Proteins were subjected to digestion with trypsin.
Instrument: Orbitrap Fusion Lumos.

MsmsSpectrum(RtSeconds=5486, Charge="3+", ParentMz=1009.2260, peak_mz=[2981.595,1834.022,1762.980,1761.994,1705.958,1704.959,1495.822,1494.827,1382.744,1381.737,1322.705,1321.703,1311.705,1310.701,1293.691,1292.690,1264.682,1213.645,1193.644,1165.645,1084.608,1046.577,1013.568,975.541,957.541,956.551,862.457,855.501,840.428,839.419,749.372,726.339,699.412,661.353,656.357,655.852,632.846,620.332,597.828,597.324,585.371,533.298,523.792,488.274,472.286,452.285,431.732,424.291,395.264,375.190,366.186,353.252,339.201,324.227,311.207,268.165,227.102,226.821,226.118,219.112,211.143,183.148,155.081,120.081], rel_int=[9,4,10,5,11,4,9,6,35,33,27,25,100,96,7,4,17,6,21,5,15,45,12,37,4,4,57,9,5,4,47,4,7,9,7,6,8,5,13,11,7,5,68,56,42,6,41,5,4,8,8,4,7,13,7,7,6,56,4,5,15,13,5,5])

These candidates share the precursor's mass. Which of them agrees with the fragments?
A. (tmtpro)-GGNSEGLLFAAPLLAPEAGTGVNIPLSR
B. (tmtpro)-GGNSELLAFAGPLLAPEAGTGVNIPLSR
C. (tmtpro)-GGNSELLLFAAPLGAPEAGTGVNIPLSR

B: (tmtpro)-GGNSELLAFAGPLLAPEAGTGVNIPLSR.

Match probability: 0.99
Fragment ions:
ion	m/z
y4+	472.29
y5+	585.37
y6+	699.41
y8+	855.50
y9+	956.55
y10+	1013.57
y11+	1084.61
y12+	1213.65
y13+	1310.70
y13++	655.85
y14+	1381.74
y15+	1494.83
y17+	1704.96
y18+	1761.99
b3+	533.30
b4+	620.33
b5+	749.37
b6+	862.46
b7+	975.54
b8+	1046.58
b9+	1193.64
b10+	1264.68
b11+	1321.70
y13-H2O+	1292.69
a9+	1165.65
int. GP	155.08
int. PL-CO	183.15
int. PL	211.14
int. AF	219.11
int. AGP	226.12
int. PE	227.10
int. GPL	268.17
int. PLL	324.23
int. AGPL	339.20
int. PLLA	395.26
imm. F	120.08
y13++ iso1	656.36
y13+ iso1	1311.71
b11+ iso1	1322.71
y14+ iso1	1382.74
y15+ iso1	1495.82